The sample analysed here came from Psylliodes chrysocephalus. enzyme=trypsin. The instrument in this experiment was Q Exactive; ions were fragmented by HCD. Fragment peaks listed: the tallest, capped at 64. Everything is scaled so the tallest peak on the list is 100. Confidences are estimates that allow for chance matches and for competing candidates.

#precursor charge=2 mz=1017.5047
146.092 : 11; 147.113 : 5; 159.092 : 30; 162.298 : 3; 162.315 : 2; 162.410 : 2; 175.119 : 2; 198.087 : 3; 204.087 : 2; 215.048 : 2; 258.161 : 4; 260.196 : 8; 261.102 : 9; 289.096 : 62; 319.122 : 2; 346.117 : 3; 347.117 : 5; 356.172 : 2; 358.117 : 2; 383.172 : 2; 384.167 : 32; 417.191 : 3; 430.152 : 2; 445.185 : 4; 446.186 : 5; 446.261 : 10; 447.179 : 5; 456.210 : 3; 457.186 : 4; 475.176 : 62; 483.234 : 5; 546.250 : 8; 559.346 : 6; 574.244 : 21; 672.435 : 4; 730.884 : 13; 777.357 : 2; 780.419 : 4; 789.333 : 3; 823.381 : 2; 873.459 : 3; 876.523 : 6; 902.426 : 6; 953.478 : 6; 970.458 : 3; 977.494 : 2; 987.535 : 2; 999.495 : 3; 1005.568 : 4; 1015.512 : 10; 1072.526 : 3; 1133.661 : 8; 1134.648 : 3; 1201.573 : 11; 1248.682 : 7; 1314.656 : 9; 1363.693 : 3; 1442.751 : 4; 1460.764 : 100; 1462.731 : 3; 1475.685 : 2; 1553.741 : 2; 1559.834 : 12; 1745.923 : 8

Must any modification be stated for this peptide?
Yes, specifically carbamidomethylation on the N-terminus and carbamidomethylation on C2.

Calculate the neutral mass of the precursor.
2032.995 Da = 2 × (m/z − 1.00728).

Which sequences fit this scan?
[Carbamidomethyl]-AC[Carbamidomethyl]WVPDDKEGFLLGEIK (prob. 0.90)

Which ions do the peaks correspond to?
y1 at 147.11, Imm-W at 159.09, y2 at 260.20, a2 at 261.10, b2 at 289.10, C[Carbamidomethyl]W-CO internal at 319.12, C[Carbamidomethyl]W internal at 347.12, C[Carbamidomethyl]WV internal at 446.19, y4 at 446.26, a3 at 447.18, PDDK internal at 456.21, b3 at 475.18, a4 at 546.25, y5 at 559.35, b4 at 574.24, y6 at 672.44, y13 2+ at 730.88, y14 2+ at 780.42, b14 2+ at 823.38, y15 2+ at 873.46, y8 at 876.52, y16 2+ at 953.48, y9 at 1005.57, y10 at 1133.66, y11 at 1248.68, y13-H2O at 1442.75, y13 at 1460.76, y14 at 1559.83, y15 at 1745.92

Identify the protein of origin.
Myosin heavy chain, muscle (PSYICH_LOCUS1747, A0A9P0CBR1), residues 38 to 54.

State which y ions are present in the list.
y1, y2, y4, y5, y6, y8, y9, y10, y11, y13, y14, y15 and y16.

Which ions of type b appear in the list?
b2, b3, b4 and b14.

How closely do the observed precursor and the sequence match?
The error is +1.0 ppm, given a calculated m/z of 1017.5037.